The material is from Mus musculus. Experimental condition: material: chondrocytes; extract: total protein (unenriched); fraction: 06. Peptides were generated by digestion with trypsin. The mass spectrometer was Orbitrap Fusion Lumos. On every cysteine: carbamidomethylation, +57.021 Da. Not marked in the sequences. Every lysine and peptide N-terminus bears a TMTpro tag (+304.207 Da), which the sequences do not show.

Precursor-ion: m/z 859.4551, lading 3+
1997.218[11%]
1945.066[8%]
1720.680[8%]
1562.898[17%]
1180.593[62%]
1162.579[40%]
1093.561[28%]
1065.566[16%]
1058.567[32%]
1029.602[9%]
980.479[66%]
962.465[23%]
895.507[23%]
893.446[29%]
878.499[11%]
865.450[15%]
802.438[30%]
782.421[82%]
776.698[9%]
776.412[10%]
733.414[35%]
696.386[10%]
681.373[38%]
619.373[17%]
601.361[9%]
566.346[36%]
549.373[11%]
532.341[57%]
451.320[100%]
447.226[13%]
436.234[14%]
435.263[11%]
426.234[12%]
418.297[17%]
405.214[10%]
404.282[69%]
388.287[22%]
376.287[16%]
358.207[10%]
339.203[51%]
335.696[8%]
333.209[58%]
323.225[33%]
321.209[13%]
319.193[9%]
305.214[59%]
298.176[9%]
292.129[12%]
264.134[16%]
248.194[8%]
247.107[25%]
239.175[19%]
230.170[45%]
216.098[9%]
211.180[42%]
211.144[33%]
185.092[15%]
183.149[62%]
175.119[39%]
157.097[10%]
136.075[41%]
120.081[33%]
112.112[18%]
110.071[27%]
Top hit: VQSNCSLSPIQYLTDDK (prob. 0.99)
Mods: only the fixed ones; Mass error: -0.6 ppm; Explained intensity: 65%; Bonds covered: 14 of 16; Source protein: von Willebrand factor A domain-containing protein 5A (Vwa5a, Q99KC8); Position in protein: 195-211; Organism: Mus musculus; Neutral mass: 2575.343 Da
Fragment ions: 451.320 y1; 566.346 y2; 681.373 y3; 782.421 y4; 895.507 y5; 1058.567 y6; 404.282 b1; 532.341 b2; 619.373 b3; 733.414 b4; 893.446 b5; 980.479 b6; 1093.561 b7; 1180.593 b8; 601.361 b3-H2O; 962.465 b6-H2O; 1162.579 b8-H2O; 376.287 a1; 865.450 a5; 1065.566 a7; 157.097 int. SP-CO; 183.149 int. PI-CO; 185.092 int. SP; 211.144 int. PI; 216.098 int. QS; 264.134 int. QY-CO; 292.129 int. QY; 298.176 int. LSP; 339.203 int. PIQ; 405.214 int. IQY; 426.234 int. SPIQ; 136.075 immonium Y; 305.214 intact tag